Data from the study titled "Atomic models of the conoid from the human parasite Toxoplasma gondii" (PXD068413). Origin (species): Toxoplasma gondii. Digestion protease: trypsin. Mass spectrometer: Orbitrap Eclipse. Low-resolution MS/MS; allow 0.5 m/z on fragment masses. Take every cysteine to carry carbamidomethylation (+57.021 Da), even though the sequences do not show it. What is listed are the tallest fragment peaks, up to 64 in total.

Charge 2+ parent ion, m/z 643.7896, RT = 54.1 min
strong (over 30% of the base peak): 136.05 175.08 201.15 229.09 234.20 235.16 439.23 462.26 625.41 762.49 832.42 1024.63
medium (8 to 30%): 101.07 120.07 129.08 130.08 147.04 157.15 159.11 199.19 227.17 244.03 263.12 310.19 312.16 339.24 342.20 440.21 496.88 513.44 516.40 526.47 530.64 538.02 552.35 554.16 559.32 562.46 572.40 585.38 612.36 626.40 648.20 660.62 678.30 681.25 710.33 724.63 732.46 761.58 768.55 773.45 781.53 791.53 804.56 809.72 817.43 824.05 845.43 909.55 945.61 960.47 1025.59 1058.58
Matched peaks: y1 = 147.04, y2 = 234.20, y4 = 462.26, y6 = 762.49, y7 = 909.55, y8 = 1024.63, b2 = 263.12, y1-H2O = 129.08, a2 = 235.16, immonium Y = 136.05, immonium W = 159.11, y8 isotope = 1025.59
Best hit: VYDM(ox)NWDISK, firm, 99%
Modified residues: oxidation on M4 | Molecular formula: C57H83N13O19S | Precursor mass error: -0.2 ppm | Cleavages seen: 6 of 9 | Protein: Membrane protein (TGME49_242840, A0A125YNN9) | Residues: 33-42 | Taxon: Toxoplasma gondii | Stretches of unproven order: V1-Y2, N5-W6, D7-I8